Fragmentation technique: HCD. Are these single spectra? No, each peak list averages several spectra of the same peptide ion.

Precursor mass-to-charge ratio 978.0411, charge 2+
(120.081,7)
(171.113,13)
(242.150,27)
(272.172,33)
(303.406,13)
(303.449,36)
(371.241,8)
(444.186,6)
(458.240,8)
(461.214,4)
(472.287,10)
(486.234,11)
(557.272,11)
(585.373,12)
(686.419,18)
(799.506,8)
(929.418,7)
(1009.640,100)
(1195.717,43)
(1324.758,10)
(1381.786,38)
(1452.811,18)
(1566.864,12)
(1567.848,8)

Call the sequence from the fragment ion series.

At charge 2+, a precursor m/z of 978.0411 gives a neutral mass of 1954.068 Da.

The y-ion series, read from the C-terminus, with a start of 19.018 (water plus a proton):
y2 272.172: +253.154 = a gap that could be P + R
y3 371.241: +99.069 = V
y4 472.287: +101.046 = T
y5 585.373: +113.086 = L/I
y6 686.419: +101.046 = T
y7 799.506: +113.087 = L/I
y9 1009.640: +210.134 = a gap that could be L/I + P
y10 1195.717: +186.077 = W
y11 1324.758: +129.041 = E
y12 1381.786: +57.028 = G
y13 1452.811: +71.025 = A
y14 1566.864: +114.053 = N
The gap from the last y ion to the whole peptide (MH+) is 388.21, which corresponds to residues left unassigned

From a start of one proton (1.007), the b ions read from the N-terminal end:
b2 171.113: +170.106 = a gap that could be A + V, or G + L/I
b3 242.150: +71.037 = A

From b 242.150, y 1566.864 and the neutral mass: 147.07 = F

Together the steps give [gap 170.106]AFNAGEW[gap 210.134]LTLTV[gap 253.154], with each open stretch written as its mass. L = Leu or Ile.

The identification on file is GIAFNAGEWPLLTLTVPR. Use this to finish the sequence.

- GI: calculated 170.106, observed 170.106
- PL: calculated 210.137, observed 210.134
- PR: calculated 253.154, observed 253.154
Total: 1954.068 Da calculated, 1954.068 Da from the precursor.

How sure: high
Peak assignments: 272.172 is y2, 371.241 is y3, 472.287 is y4, 585.373 is y5, 686.419 is y6, 799.506 is y7, 1009.640 is y9, 1195.717 is y10, 1324.758 is y11, 1381.786 is y12, 1452.811 is y13, 1566.864 is y14, 171.113 is b2, 242.150 is b3, 486.234 is b5-NH3, 557.272 is b6-NH3, 929.418 is b9-NH3, 444.186 is internal-AGEW, 120.081 is immonium F, 1567.848 is y14 isotope